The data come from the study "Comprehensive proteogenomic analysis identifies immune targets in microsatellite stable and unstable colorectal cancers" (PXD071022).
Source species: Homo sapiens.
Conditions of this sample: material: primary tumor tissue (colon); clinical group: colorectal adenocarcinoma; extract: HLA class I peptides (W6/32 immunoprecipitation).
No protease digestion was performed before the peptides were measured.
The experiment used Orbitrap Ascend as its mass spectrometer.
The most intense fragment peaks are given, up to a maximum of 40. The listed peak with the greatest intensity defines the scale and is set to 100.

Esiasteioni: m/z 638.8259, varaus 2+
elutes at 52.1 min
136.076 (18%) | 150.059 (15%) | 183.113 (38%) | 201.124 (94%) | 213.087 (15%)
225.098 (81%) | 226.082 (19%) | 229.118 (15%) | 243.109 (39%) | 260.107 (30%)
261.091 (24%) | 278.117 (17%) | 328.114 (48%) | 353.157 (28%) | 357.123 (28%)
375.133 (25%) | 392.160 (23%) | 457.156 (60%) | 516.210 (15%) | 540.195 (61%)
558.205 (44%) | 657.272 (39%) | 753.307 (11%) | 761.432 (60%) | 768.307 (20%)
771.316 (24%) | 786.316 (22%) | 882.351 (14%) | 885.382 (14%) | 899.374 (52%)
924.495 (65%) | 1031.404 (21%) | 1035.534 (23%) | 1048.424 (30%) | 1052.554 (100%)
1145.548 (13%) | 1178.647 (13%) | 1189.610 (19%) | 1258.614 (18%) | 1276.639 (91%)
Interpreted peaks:
136.076	immonium Y
225.098	b2+
353.157	b3+
761.432	y7+
924.495	y8+
1035.534	y9-NH3+
1052.554	y9+
1145.548	b10+
1189.610	y10+
1276.639	precursor+
Interpretation: SHQYPGRGVYL
Confidence in the match: 98%
Modifications: none; Calculated mass: 1275.6360 Da; Error: +1.0 ppm; Explained intensity: 36%; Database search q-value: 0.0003; Protein: Golgi resident protein GCP60 (ACBD3, Q9H3P7); Neutral mass: 1275.637 Da; Stretches of unproven order: P5-Y10